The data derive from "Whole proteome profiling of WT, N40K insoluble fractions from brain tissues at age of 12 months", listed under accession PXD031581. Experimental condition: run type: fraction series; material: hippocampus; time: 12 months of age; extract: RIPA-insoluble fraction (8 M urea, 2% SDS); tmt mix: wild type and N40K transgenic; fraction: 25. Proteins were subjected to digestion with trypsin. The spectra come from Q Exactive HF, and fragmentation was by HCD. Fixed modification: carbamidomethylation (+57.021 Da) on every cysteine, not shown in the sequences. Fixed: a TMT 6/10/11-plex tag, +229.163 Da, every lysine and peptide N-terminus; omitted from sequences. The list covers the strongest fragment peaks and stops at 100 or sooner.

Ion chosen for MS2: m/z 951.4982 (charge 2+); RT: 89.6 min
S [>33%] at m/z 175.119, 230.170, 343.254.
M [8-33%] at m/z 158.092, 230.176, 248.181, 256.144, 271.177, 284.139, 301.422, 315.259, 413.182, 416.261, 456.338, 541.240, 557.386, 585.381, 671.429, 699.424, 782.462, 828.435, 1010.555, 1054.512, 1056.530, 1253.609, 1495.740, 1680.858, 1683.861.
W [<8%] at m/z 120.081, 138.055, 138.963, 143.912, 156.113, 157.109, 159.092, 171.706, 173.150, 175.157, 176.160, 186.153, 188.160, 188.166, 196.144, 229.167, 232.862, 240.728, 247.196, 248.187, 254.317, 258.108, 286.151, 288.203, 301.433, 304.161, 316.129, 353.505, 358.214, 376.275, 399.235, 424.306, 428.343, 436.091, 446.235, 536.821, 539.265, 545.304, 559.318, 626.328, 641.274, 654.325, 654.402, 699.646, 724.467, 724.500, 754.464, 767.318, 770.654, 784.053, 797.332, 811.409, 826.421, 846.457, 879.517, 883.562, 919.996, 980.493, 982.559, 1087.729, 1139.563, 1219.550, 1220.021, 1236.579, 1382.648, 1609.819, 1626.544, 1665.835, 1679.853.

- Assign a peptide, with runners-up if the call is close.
  LLENM[Oxidation]PMPWEQIR
Chance of being right: 99%

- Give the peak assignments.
  230.170 tag ion | 343.254 b1 | 175.119 y1 | 315.259 a1 | 699.424 b4 | 585.381 b3 | 416.261 y3 | 456.338 b2 | 1056.530 y8 | 284.139 int. PW | 256.144 int. PW-CO | 671.429 a4 | 541.240 int. PWEQ | 413.182 int. PWE | 1495.740 y12-CH4SO | 782.462 b5-CH4SO | 828.435 y6 | 1253.609 y10-CH4SO | 1010.555 b7-CH4SO | 158.092 y1-NH3 | 557.386 a3 | 271.177 y2-NH3 | 1382.648 y11-CH4SO | 1139.563 y9-CH4SO | 654.325 int. PWEQI | 811.409 y6-NH3 | 288.203 y2 | 846.457 b5 | 428.343 a2 | 258.108 int. EQ | 399.235 y3-NH3 | 545.304 y4 | 159.092 W immonium | 879.517 b6-CH4SO | 316.129 int. WE | 641.274 int. PMPWE | 157.109 y1-H2O

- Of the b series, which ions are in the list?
  b1, b2, b3, b4 and b5.

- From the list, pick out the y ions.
  y1, y2, y3, y4, y6 and y8.

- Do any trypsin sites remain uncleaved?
  No site was missed.